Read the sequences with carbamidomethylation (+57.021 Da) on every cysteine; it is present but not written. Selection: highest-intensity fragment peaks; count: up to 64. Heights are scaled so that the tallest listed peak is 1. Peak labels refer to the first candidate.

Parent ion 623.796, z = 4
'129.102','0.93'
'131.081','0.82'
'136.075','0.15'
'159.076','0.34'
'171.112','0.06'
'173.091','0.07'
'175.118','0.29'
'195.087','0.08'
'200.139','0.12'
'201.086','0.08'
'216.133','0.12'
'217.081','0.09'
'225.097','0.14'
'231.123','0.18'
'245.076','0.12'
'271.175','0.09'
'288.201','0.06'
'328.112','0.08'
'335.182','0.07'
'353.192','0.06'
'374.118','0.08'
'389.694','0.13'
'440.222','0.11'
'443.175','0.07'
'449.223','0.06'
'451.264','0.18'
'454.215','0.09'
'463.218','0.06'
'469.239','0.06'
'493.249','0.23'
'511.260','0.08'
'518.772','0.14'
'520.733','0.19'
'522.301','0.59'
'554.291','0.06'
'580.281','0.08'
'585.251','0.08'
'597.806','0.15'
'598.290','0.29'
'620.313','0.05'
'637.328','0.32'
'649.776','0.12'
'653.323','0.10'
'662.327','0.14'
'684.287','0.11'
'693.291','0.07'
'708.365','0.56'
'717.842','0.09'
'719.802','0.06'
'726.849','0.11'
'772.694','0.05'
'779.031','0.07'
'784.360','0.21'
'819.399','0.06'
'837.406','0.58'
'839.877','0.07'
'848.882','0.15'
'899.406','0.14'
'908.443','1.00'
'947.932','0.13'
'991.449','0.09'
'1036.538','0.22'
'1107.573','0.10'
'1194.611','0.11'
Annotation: 131.08: a2; 136.08: imm. Y; 159.08: b2; 173.09: int. AE-28; 175.12: y1; 200.14: int. AK; 201.09: int. AE; 216.13: int. SK; 217.08: int. ES; 225.10: int. HS; 245.08: int. ED; 271.18: y2-17; 288.20: y2; 335.18: int. SKH-18; 353.19: int. SKH; 374.12: int. EDE; 389.69: b8-18^2; 440.22: int. SKHS; 443.18: int. PTED; 451.26: y3; 454.22: b9-18^2; 463.22: b9^2; 493.25: b5-18; 511.26: b5; 518.77: y9^2; 520.73: b10^2; 522.30: y4; 554.29: y10^2; 580.28: b6-18; 585.25: b11^2; 597.81: y11^2; 598.29: b6; 637.33: y5; 649.78: b12^2; 653.32: y12-18^2; 662.33: y12^2; 684.29: b13-18^2; 693.29: b13^2; 708.37: y6; 717.84: y13-18^2; 719.80: b14-18^2; 726.85: y13^2; 784.36: y14^2; 819.40: y7-18; 837.41: y7; 839.88: y15-18^2; 848.88: y15^2; 899.41: y16^2; 908.44: y8; 947.93: y17^2; 991.45: y18^2; 1036.54: y9; 1107.57: y10; 1194.61: y11
Top candidate: SASKHSPTEDEESAKAEADAYIR
Confidence in the match: 99%
Other candidates: -
Elemental formula: C103H162N30O42
Monoisotopic mass: 2491.1463 Da
Intensity explained: 86%
From protein: Microtubule-associated protein 1B (MAP1B, P46821)
Location: 965-987
Neutral mass: 2491.155 Da
Order not fixed by the main ion series: S1-A2, S3-H5

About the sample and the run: The sample derives from Homo sapiens. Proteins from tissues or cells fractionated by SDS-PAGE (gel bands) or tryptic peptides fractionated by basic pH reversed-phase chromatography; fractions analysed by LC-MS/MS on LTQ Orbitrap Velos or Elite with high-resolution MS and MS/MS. The sample: clinical group: histologically normal; time: fetal; material: liver; extract: basic reversed-phase peptide fractionation; method: basic reversed-phase fractionation, LTQ Orbitrap Elite; fraction: 02. Fragmentation: HCD.